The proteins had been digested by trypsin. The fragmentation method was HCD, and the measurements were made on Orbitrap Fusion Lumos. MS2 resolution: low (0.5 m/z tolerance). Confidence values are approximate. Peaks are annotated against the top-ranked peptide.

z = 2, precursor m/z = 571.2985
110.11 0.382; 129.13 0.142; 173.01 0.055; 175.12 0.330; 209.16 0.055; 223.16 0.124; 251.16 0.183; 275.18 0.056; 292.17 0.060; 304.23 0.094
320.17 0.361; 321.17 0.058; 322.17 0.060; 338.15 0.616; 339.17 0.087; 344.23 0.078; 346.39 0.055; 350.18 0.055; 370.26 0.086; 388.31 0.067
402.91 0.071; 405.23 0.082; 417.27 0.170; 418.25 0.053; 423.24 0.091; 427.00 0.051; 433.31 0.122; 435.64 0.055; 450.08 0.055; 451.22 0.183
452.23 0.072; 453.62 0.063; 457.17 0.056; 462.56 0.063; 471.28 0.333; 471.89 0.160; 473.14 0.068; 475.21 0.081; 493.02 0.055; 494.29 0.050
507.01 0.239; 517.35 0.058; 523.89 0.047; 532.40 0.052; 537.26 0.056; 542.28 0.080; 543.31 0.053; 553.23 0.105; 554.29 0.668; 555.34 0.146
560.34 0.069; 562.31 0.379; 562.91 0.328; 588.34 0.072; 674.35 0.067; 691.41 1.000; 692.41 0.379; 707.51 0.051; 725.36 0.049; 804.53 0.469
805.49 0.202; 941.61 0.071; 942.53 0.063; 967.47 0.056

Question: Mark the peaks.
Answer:
y1 +R: 175.12
y2 +E: 304.23
y3 +L: 417.27
y4 +H: 554.29
y5 +H: 691.41
y5++: 346.39
y6 +L: 804.53
y6++: 402.91
y7 +H: 941.61
y7++: 471.28
y8++ +A: 507.01
b3 +EAH: 338.15
b4 +L: 451.22
b5 +H: 588.34
b6 +H: 725.36
b8 +LE: 967.47
y4-NH3: 537.26
y5-NH3: 674.35
b3-H2O: 320.17
b4-H2O: 433.31
a2: 173.01
a4: 423.24
a5: 560.34
p-H2O++: 562.31
H immonium: 110.11
y3 iso1: 418.25
b4 iso1: 452.23
y4 iso1: 555.34
y5 iso1: 692.41
y6 iso1: 805.49

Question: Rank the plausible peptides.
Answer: EAHLHHLER [0.99]